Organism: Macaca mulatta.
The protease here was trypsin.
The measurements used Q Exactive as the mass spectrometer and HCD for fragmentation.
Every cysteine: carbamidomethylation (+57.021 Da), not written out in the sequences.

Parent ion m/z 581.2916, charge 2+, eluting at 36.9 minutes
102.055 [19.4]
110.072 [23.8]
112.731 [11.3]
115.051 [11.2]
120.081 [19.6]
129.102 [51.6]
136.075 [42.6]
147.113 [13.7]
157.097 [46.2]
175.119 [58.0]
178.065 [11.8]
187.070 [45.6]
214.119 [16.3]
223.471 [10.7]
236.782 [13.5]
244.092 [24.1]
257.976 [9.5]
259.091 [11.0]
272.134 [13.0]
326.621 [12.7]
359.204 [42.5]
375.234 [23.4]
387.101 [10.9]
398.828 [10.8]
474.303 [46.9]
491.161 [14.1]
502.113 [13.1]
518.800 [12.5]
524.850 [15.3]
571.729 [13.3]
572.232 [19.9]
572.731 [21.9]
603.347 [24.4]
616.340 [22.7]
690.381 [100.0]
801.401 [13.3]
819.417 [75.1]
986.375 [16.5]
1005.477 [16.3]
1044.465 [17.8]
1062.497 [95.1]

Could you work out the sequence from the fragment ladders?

Neutral mass 1160.569 Da (precursor m/z 581.2916, 2+).

y series, read from the C-terminus, starting from water plus a proton (19.018):
y1 175.119: +156.101 = R
y3 375.234: +200.115 = tentatively L/I + S, or T + V, order unknown
y4 474.303: +99.069 = V
y5 603.347: +129.044 = E
y6 690.381: +87.034 = S
y7 819.417: +129.036 = E
y? 1005.477: +186.060 = tentatively W, or A + D, or E + G, order unknown
y? 1062.497: +57.020 = G
Interval from the last y ion to the full peptide (MH+): 99.08 = V

The b series is read from the N-terminus and starts from a proton (1.007):
b? 157.097: +156.090 = tentatively R, or G + V, order unknown
b? 214.119: +57.022 = G

b 214.119 plus y 819.417 differs from the neutral mass plus two protons by 129.05 = E

So far the sequence reads VGGEESEV[200.115 Da]R, with masses in place of the unread parts.

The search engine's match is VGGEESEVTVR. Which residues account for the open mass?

TV accounts for the 200.115 gap (calc. 200.116).
The whole peptide comes to 1160.567 Da, against 1160.569 measured.

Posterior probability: 99%
Peak assignments:
mz,ion
690.381,y6
1062.497,y10
819.417,y7
175.119,y1
129.102,a2
474.303,y4
157.097,b2
187.070,internal GE
603.347,y5
244.092,internal GGE
375.234,y3
102.055,imm E
214.119,b3
1005.477,y9
801.401,y7-H2O
115.051,internal GG
259.091,internal EE